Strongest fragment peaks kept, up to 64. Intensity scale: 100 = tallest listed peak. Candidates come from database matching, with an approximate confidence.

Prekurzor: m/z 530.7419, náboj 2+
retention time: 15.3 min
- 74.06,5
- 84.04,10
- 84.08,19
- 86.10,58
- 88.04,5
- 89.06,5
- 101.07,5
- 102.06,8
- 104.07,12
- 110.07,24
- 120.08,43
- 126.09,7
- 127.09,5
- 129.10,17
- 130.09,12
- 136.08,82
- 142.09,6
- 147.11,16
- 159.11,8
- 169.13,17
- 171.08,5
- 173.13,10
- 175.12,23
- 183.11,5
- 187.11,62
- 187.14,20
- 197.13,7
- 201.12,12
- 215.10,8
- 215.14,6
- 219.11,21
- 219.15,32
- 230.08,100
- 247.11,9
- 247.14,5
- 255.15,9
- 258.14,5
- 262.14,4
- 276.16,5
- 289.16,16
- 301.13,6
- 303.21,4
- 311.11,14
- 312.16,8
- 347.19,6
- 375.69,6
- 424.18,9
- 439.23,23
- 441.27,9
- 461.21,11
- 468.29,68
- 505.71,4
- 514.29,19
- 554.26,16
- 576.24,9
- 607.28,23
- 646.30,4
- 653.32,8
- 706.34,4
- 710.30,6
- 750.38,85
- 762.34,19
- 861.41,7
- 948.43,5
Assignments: 750.38 is y6 | 136.08 is imm. Y | 439.23 is y3 | 175.12 is y1 | 554.26 is y4 | 311.11 is b2 | 247.11 is b2-CH4SO | 312.16 is int(PVD) | 653.32 is y5 | 375.69 is y6++ | 74.06 is imm. T | 88.04 is imm. D
Hits:
- YM[Oxidation]PVDYTR [high, 99%]
Molecular formula: C47H69N11O15S | Bonds covered: 5 of 7 | Neutral mass: 1059.469 Da | Peptide ends: one end was not made by the enzyme | Stretches of unproven order: Y1-M2, Y6-T7

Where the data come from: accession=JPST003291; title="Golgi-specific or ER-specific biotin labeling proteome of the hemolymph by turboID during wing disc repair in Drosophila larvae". Sample species: Drosophila melanogaster. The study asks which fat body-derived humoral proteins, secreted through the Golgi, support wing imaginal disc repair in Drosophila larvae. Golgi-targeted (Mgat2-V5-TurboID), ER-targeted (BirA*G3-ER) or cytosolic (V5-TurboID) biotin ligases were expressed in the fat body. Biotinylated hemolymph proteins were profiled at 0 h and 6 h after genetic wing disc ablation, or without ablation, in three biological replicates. The sample: material: larval hemolymph; genotype: fat body Mgat2-V5-TurboID (Golgi-targeted); treatment: wing disc ablation. The digestion used trypsin. Mass spectrometer Q Exactive, fragmentation HCD.